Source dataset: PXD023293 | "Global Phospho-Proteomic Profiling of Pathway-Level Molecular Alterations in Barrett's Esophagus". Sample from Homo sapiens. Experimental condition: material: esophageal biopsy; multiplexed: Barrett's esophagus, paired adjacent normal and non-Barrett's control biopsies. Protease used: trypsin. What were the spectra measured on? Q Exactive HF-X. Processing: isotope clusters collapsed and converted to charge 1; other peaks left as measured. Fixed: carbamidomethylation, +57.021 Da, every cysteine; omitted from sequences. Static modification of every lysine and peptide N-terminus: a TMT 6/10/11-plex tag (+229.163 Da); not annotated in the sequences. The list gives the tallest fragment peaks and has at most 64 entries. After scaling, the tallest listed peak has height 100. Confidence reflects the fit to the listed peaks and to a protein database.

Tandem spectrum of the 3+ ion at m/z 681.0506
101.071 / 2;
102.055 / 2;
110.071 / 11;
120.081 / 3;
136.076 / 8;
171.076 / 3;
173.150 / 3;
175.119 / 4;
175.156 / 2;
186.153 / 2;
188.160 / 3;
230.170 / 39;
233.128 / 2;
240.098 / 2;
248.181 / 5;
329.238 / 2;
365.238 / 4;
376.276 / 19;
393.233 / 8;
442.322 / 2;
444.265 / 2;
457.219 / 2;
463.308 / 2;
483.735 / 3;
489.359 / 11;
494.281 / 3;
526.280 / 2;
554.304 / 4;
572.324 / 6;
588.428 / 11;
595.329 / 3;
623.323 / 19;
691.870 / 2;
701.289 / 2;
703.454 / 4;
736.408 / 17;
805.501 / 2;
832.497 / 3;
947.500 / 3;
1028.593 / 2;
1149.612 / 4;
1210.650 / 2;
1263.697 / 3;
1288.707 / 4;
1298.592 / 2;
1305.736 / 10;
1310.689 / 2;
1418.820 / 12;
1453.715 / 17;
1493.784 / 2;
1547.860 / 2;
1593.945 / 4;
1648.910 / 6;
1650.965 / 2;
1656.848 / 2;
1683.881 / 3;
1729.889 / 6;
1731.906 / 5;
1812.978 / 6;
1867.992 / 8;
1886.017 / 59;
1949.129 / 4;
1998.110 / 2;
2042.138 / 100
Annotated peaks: 102.06 = imm. E | 136.08 = imm. Y | 230.17 = whole tag | 365.24 = a1 | 376.28 = y1 | 393.23 = b1 | 489.36 = y2 | 494.28 = b2 | 588.43 = y3 | 595.33 = a3 | 623.32 = b3 | 703.45 = y4 | 736.41 = b4 | 832.50 = y5 | 1028.59 = y7-NH3 | 1288.71 = y9-NH3 | 1305.74 = y9 | 1418.82 = y10 | 1453.72 = b10 | 1547.86 = y11 | 1648.91 = y12
Best hit: YTELPYGREDVLK
Est. probability: 99%
Chemical formula: C88[13C]8H151N19[15N]2O27; Calculated monoisotopic mass: 2040.1297 Da; Precursor error: +0.1 ppm; Explained intensity: 41%; Bonds covered: 9 of 12; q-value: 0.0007; Source protein: Cathepsin S (CTSS, P25774); Residues: 227-239